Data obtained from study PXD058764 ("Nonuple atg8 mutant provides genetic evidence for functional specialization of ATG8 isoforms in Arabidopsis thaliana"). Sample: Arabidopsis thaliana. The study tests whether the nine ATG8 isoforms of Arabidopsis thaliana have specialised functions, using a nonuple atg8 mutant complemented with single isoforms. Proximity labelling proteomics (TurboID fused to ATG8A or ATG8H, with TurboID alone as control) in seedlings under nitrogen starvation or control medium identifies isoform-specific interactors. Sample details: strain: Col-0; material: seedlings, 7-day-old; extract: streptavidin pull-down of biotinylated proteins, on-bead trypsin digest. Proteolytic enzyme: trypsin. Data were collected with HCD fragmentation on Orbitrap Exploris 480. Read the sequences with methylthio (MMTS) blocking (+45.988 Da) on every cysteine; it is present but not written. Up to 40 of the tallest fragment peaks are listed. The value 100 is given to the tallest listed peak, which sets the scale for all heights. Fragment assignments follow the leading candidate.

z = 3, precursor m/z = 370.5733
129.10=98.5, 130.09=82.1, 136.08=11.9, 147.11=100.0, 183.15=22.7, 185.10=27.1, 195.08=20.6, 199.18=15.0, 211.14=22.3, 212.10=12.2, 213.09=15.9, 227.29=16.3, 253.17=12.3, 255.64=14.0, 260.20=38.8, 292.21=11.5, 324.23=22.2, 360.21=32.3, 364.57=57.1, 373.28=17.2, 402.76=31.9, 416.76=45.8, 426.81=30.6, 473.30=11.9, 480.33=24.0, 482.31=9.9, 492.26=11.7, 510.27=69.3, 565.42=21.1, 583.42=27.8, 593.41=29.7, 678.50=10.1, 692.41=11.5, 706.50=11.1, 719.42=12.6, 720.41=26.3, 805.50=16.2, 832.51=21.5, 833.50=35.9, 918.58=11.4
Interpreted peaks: 147.11 -> y(1), 260.20 -> y(2), 373.28 -> y(3), 583.42 -> y(5), 292.21 -> y(5)^2, 426.81 -> y(7)^2, 482.31 -> b(8)^2, 129.10 -> y(1)-H2O, 130.09 -> y(1)-NH3, 510.27 -> b(4)-NH3, 255.64 -> b(4)-NH3^2, 719.42 -> b(6)-H2O, 720.41 -> b(6)-NH3, 360.21 -> b(6)-H2O^2, 832.51 -> b(7)-H2O, 833.50 -> b(7)-NH3, 416.76 -> b(7)-H2O^2, 473.30 -> b(8)-H2O^2, 364.57 -> prec-H2O^3, 183.15 -> int PL-CO, 211.14 -> int PL, 324.23 -> int PLL, 480.33 -> int LRPL
Top hit: QELRPLLLK
P(correct): 99%
Modifications: none | Molecular formula: C51H92N14O13 | Calculated mass: 1108.6968 Da | Mass error: +1.1 ppm | Share of listed intensity explained: 74% | Backbone bonds with an ion: 5 of 8 | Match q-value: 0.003 | Measured neutral mass: 1108.698 Da | Order not shown by the fragments: Q1-E2, L3-R4, P5-L6